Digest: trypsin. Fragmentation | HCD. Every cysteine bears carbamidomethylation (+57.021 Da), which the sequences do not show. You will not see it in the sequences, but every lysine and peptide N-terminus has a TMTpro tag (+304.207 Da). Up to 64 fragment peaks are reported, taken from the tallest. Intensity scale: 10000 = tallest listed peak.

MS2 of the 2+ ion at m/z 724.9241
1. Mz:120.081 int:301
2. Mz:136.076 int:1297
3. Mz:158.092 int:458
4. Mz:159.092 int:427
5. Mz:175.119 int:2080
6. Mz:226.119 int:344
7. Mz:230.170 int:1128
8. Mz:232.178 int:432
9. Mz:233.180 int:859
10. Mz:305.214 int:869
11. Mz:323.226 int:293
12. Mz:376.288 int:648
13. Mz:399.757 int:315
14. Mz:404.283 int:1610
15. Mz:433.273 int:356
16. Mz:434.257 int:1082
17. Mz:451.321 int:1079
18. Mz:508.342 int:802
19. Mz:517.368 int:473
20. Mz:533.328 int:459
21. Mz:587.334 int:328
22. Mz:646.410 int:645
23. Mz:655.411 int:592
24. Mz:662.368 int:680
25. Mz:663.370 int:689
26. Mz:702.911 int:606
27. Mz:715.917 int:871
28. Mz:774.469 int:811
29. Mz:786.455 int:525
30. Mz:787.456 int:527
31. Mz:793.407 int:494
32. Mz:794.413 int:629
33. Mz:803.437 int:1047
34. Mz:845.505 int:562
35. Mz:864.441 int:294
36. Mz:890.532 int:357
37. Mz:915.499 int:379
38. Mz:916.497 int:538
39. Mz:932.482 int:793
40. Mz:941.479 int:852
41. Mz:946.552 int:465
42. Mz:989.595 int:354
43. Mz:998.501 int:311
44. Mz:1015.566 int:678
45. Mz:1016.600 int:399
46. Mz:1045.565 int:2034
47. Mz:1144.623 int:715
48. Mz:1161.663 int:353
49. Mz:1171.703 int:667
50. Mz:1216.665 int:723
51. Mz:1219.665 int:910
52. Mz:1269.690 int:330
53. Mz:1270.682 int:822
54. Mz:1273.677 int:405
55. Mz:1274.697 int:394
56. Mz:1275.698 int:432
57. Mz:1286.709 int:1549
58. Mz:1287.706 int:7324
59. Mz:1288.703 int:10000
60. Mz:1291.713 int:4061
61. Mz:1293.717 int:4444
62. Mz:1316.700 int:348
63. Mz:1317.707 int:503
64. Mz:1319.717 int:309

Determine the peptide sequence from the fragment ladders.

A precursor at m/z 724.9241 with charge 2+ means a neutral mass of 1447.834 Da.

y series, read from the C-terminus, beginning at water plus a proton (19.018):
y1 175.119: +156.101 = R
y 803.437: +628.318 = an open gap
y 932.482: +129.045 = E
y 1045.565: +113.083 = L/I
Last y ion to whole peptide (MH+): 403.28 = V with the terminal +304.21

Start at 1.007 (a proton) and follow the b series from the N-terminus:
b1 404.283: +403.276 = V with the terminal +304.21
b2 517.368: +113.085 = L/I
b3 646.410: +129.042 = E
b4 774.469: +128.059 = Q
b5 845.505: +71.036 = A
b6 946.552: +101.047 = T

From b 946.552, y 175.119 and the neutral mass: 328.18 = an open gap

So far the sequence reads VLEQAT[328.18]R, with masses in place of the unread parts. L stands for leucine or isoleucine, which have the same mass.

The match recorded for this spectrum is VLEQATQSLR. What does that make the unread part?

328.18 Da is QSL, whose residues add up to 328.175.
The peptide's calculated mass is 1447.832 Da.

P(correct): 99%
Peak identities:
- y1, 175.119
- y9, 1045.565
- b1, 404.283
- y7, 803.437
- precursor-H2O++, 715.917
- intact tag, 305.214
- b4, 774.469
- y8, 932.482
- b8-NH3, 1144.623
- a1, 376.288
- b3, 646.410
- b5, 845.505
- b2, 517.368
- b6, 946.552
- y1-NH3, 158.092